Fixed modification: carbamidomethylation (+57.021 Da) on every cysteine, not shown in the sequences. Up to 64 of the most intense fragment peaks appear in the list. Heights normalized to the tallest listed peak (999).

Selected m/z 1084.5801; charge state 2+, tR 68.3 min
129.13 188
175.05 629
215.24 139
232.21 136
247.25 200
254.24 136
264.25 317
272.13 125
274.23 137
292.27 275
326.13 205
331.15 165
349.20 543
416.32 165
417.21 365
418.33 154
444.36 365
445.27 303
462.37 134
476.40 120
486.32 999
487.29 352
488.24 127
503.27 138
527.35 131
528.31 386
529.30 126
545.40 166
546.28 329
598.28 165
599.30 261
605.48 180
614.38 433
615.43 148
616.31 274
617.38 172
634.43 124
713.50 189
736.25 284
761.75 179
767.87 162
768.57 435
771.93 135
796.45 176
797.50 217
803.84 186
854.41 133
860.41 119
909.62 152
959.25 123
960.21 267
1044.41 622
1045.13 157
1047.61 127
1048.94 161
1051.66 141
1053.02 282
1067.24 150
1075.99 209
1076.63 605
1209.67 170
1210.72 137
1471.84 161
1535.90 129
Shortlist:
- QYGITAPIDVHLM[+15.9949]VKPVDR | 99%
Modified residues: oxidation on M13
Calculated mass: 2167.1460 Da
Mass error: -0.1 ppm
Intensity explained: 43%
Backbone bonds with an ion: 10 of 18
Stretches of unproven order: Q1-Y2, T5-A6, P7-D9, V10-L12, P16-D18
Identified fragments: {"175.05": "y1", "264.25": "a2", "272.13": "y2-H2O", "274.23": "b2-H2O", "292.27": "b2", "331.15": "b3-H2O", "349.20": "b3", "444.36": "b4-H2O", "462.37": "b4", "486.32": "y4", "487.29": "y4 iso1", "545.40": "b5-H2O", "546.28": "b5-NH3", "605.48": "y10(2+)", "614.38": "y5", "615.43": "y5 iso1", "616.31": "b6-H2O", "634.43": "b6", "713.50": "y6", "767.87": "y13(2+)", "860.41": "y7", "1209.67": "y10", "1210.72": "y10 iso1"}

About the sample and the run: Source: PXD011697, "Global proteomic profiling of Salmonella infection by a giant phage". The biological source of the sample is Salmonella phage SPN3US. Sample details: material: cells; medium: M9CA medium with glucose. The digest was prepared with trypsin. Instrument of acquisition: Orbitrap Fusion Lumos. The fragment scans are low resolution (about ±0.5 m/z).